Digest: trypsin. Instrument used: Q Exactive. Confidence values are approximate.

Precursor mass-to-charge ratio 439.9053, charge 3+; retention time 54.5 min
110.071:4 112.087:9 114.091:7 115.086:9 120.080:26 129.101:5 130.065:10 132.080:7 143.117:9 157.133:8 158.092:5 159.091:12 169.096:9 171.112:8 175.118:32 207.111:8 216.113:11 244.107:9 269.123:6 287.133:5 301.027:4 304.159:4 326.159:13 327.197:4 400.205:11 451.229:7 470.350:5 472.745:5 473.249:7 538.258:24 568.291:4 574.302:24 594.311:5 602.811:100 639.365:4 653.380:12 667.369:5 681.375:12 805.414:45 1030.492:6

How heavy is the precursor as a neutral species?
1316.694 Da, found by subtracting 1.00728 from the m/z and multiplying the difference by 3.

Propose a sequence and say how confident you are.
LGWRPAVSFER
Assignment confidence: firm

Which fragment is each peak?
mz,ion
602.811,y10^2+
805.414,y7
175.118,y1
120.080,immonium F
574.302,y9^2+
538.258,y4
159.091,immonium W
653.380,a6
681.375,b6
216.113,internal-GW-28
400.205,internal-GWR
112.087,immonium R-17
169.096,internal-PA
143.117,a2
244.107,internal-GW
171.112,b2
451.229,y3
287.133,y2-17
158.092,y1-17
472.745,y8-17^2+
304.159,y2

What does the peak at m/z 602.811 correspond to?
What appears at m/z 602.811 is y10^2+, namely the last 10 residues (GWRPAVSFER), charge 2+.

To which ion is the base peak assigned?
That peak, m/z 602.811, is y10^2+: the last 10 residues (GWRPAVSFER), charge 2+.

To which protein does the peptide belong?
dTDP-glucose 4,6-dehydratase (rmlB, A0A0K2GGY4), residues 287 to 297.